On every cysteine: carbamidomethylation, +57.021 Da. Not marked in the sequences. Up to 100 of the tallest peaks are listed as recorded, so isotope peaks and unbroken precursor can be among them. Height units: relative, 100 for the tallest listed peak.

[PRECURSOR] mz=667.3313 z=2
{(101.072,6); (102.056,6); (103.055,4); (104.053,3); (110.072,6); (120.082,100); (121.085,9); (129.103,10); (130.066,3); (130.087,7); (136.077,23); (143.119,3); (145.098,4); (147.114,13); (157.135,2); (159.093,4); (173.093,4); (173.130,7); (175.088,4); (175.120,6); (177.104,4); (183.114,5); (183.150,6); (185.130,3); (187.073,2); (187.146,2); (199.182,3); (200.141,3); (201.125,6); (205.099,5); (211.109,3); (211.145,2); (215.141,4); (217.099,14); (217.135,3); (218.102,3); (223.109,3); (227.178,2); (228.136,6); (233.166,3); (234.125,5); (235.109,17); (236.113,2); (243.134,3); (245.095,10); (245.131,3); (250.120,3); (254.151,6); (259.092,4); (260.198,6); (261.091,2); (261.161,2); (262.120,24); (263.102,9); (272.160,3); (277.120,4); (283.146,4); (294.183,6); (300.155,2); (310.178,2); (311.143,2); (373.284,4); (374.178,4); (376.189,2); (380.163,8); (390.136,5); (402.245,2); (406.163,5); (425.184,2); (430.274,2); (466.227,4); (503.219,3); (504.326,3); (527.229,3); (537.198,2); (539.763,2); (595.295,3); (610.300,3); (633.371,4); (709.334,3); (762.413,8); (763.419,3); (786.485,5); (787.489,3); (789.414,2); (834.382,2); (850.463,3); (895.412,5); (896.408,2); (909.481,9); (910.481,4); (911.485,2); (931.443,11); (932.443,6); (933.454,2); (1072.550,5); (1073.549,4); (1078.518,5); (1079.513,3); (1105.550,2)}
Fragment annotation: 120.08 [imm F], 262.12 [b2], 136.08 [imm Y], 147.11 [y1], 129.10 [y1-H2O], 245.10 [b2-NH3], 909.48 [y7], 121.09 [imm F M+1], 762.41 [y6], 130.09 [y1-NH3], 260.20 [y2], 102.06 [imm E], 1072.55 [y8], 390.14 [int(EEM)], 406.16 [int(FEE)], 234.13 [a2], 373.28 [y3], 259.09 [int(EE)], 283.15 [int(YF-CO)], 910.48 [y7 M+1], 374.18 [int(EML)], 277.12 [int(FE)], 1073.55 [y8 M+1], 633.37 [y5], 763.42 [y6 M+1], 199.18 [int(LL-CO)], 504.33 [y4], 245.13 [int(ML)], 104.05 [imm M], 503.22 [int(EEML)], 425.18 [b3], 261.09 [int(EM)], 911.49 [y7 M+2], 227.18 [int(LL)], 311.14 [int(YF)]
First choice: FNYFEEMLLK
Reliability: 0.99
Modified residues: none | Theoretical neutral mass: 1332.6424 Da | Precursor error: +4.2 ppm | Explained intensity: 53% | Bonds covered: 8 of 9 | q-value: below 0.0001 | Protein match: Snl1p (SNL1, Q59NB3) | Position in protein: 147-156 | Species: Candida albicans | Measured neutral mass: 1332.648 Da | Residues whose order the peaks leave open: F1-N2
Another precursor seems to contribute: DFIASLATVFPSHGSAYGR (3+, m/z 666.01): 175.12 [y1], 263.10 [b2], 376.19 [b3], 610.30 [y6], 931.44 [y9], 1078.52 [y10]

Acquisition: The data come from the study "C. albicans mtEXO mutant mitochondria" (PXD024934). Origin (species): Candida albicans. The sample: material: isolated mitochondria; extract: FASP trypsin digest. The peptides result from digestion with trypsin. Which instrument and fragmentation? LTQ Orbitrap Elite and HCD.